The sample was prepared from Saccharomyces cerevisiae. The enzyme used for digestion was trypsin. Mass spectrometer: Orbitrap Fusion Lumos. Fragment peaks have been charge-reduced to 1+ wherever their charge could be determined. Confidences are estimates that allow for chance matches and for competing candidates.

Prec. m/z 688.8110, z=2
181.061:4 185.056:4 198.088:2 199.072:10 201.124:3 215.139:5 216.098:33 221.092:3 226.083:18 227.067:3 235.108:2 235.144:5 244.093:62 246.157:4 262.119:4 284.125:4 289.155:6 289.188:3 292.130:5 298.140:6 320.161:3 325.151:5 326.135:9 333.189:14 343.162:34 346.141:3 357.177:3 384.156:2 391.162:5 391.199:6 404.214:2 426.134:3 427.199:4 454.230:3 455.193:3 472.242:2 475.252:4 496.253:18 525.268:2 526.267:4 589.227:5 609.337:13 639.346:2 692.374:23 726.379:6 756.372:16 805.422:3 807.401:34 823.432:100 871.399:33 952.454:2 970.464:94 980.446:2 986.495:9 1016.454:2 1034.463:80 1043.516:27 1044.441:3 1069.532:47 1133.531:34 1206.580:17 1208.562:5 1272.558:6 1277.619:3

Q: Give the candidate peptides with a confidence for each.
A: NEVYDM(+15.99)LYSAR
ID confidence: high

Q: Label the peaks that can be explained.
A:
246.157: y2
333.189: y3
496.253: y4
609.337: y5
756.372: y6
871.399: y7
1034.463: y8
1133.531: y9
244.093: b2
343.162: b3
1044.441: b8
692.374: y6-CH4SO
807.401: y7-CH4SO
427.199: y7-H2O++
970.464: y8-CH4SO
1016.454: y8-H2O
1069.532: y9-CH4SO
226.083: b2-H2O
227.067: b2-NH3
325.151: b3-H2O
326.135: b3-NH3
216.098: a2
426.134: int YDM(+15.99)

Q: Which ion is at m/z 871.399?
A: The identity of the m/z 871.399 peak is y7: the last 7 residues (DMLYSAR), charge 1+.

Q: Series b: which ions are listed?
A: b2, b3 and b8.